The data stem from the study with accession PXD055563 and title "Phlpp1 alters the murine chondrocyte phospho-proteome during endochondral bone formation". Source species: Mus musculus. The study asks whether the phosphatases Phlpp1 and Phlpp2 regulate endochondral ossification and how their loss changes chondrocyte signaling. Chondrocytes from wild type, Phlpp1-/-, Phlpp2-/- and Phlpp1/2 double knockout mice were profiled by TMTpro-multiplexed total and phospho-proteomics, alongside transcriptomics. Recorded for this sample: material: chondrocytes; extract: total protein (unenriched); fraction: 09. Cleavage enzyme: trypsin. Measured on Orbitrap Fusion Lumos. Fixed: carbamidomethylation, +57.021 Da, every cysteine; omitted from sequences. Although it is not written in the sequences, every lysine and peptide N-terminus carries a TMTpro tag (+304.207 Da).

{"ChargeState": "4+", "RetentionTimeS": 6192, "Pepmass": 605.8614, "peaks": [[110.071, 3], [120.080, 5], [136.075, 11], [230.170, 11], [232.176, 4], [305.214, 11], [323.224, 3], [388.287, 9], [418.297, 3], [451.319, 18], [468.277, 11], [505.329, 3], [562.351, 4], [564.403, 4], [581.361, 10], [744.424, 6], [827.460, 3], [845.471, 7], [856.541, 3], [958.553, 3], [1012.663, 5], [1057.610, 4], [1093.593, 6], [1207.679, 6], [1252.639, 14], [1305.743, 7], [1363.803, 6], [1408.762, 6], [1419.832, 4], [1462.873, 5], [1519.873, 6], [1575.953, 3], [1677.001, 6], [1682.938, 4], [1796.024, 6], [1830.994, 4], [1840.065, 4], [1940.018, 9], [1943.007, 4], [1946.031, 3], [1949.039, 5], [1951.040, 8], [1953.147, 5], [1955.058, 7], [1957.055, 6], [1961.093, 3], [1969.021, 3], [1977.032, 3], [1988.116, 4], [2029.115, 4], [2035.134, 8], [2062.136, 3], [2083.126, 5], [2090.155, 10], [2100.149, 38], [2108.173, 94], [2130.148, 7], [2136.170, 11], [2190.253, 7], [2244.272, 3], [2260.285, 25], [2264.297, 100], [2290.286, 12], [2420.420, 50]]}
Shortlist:
#1 YLYTLVITDKEK plus a sodium ion in place of a proton (+21.982 Da), site not determined [probable]
Protein: Large ribosomal subunit protein eL38 (Rpl38, Q9JJI8); Protein positions: 41-52; Taxon: Mus musculus; Observed mass: 2419.416 Da
Annotated peaks:
136.075: immonium Y
305.214: whole tag
451.319: y1
468.277: b1
562.351: y2-H2O
581.361: b2
744.424: b3
827.460: b4-H2O
845.471: b4
958.553: b5
1012.663: y3
1363.803: y6
1408.762: b9
1462.873: y7
1575.953: y8
1677.001: y9
1840.065: y10
1953.147: y11
2420.420: precursor